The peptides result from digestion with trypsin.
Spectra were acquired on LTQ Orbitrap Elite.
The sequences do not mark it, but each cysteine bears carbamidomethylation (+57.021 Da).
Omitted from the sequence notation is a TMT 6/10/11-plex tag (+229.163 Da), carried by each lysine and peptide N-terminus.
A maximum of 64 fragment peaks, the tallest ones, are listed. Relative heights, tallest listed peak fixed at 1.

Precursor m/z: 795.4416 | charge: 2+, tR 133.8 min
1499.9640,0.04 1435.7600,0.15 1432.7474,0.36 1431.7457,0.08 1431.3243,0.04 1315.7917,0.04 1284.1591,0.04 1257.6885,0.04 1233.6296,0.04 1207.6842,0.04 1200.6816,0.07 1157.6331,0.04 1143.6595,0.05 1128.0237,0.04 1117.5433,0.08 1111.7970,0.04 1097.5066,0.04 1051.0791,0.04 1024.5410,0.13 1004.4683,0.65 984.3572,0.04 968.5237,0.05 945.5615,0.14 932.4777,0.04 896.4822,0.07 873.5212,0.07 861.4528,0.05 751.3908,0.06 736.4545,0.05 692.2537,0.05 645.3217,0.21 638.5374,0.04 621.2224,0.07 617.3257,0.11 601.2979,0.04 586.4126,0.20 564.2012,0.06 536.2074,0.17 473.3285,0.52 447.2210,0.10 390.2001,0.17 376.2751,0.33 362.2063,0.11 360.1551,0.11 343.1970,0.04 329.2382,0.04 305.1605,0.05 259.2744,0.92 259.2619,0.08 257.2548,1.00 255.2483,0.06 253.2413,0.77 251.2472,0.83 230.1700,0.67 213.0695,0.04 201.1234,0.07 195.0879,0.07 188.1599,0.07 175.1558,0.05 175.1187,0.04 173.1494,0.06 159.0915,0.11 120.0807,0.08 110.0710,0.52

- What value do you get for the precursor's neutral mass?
  First m/z − 1.00728, then × 2: 1588.869 Da.

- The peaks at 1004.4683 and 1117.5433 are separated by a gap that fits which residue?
  The spacing of 113.0750 matches leucine or isoleucine (L/I), whose residue mass is 113.0841.

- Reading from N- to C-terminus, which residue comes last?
  That is lysine (K).

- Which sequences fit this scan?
  CGPTPFDLPK
Est. probability: 0.99

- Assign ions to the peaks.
  120.0807 imm. F
230.1700 tag ion
360.1551 int PFD
362.2063 a1
376.2751 y1
390.2001 b1
447.2210 b2
473.3285 y2
586.4126 y3
617.3257 a4
645.3217 b4
945.5615 y6
1004.4683 b7
1117.5433 b8
1143.6595 y8
1200.6816 y9

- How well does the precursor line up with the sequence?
  The calculated m/z is 795.4417, so the error is -0.2 ppm.

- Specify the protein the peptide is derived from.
  Fibrillin 1 (MGAL_10B036187, A0A8B6GUZ8), residues 148 to 157.

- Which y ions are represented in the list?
  y1, y2, y3, y6, y8 and y9.

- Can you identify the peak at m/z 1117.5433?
  The peak at m/z 1117.5433 is assigned to b8, which represents the first 8 residues (CGPTPFDL), charge 1+.